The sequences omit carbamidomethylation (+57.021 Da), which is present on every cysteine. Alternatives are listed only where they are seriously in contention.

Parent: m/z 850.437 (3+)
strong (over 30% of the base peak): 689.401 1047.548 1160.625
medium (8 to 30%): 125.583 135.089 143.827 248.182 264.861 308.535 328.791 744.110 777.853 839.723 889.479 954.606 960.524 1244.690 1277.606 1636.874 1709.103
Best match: ELEFGMVAINDGILSAAEPAFGGIK (60%) or another sequence or form (40%)
Labelled peaks: 689.401 is y7; 889.479 is y9; 960.524 is y10; 1047.548 is y11; 1160.625 is y12

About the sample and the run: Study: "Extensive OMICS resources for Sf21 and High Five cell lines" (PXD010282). Species in the dataset: Spodoptera frugiperda and Trichoplusia ni. Experimental condition: strain: High Five; material: cells; extract: tryptic peptides, high pH reversed-phase prefractionated; method: MaxQuant Andromeda peak list, HCD FTMS. The enzyme used for digestion was trypsin. Fragment m/z values are singly charged equivalents where a charge could be assigned, and as recorded otherwise.